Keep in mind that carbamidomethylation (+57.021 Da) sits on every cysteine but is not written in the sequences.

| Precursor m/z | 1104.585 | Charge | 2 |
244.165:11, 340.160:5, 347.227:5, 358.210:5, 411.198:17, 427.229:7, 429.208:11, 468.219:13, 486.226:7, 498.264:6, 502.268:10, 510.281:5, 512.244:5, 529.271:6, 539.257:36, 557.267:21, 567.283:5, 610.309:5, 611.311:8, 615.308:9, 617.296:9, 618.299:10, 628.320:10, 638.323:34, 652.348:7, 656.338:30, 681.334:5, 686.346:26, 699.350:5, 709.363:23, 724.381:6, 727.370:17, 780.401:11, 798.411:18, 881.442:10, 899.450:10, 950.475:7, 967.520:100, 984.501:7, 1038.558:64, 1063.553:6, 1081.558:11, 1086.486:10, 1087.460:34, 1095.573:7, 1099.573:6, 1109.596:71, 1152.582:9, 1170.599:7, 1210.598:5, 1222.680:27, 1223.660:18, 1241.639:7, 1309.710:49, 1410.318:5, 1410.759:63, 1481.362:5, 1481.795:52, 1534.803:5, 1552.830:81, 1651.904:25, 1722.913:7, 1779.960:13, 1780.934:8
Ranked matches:
  AGTAGAGAVAATSLAAPAIAQENPK	very high, 99%
Modifications: none | Monoisotopic mass: 2207.1546 Da | Explained intensity: 80% | Bond coverage: 15 of 24 | Residues whose order the peaks leave open: A1-A6, P17-I19, Q21-E22, P24-K25
Peak annotations: 244.17 (y2) | 340.16 (b5-H2O) | 358.21 (y3) | 411.20 (b6-H2O) | 429.21 (b6) | 468.22 (b7-H2O) | 486.23 (b7) | 529.27 (a8) | 539.26 (b8-H2O) | 557.27 (b8) | 615.31 (y5) | 638.32 (b9-H2O) | 656.34 (b9) | 686.35 (y6) | 709.36 (b10-H2O) | 727.37 (b10) | 780.40 (b11-H2O) | 798.41 (b11) | 881.44 (b12-H2O) | 899.45 (b12) | 967.52 (y9) | 1038.56 (y10) | 1081.56 (b14-H2O) | 1095.57 (parent-H2O 2+) | 1099.57 (b14) | 1109.60 (y11) | 1170.60 (b15) | 1222.68 (y12) | 1241.64 (b16) | 1309.71 (y13) | 1410.76 (y14) | 1481.80 (y15) | 1534.80 (y16-H2O) | 1552.83 (y16) | 1651.90 (y17) | 1779.96 (y19)

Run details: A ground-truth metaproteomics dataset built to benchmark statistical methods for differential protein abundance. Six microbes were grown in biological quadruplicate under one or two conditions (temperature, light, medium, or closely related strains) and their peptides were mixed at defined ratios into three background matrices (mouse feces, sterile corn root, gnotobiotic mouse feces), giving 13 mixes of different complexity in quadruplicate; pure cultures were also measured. Proteolytic enzyme: trypsin. Spectra were acquired by HCD fragmentation; the instrument was Orbitrap Exploris 480.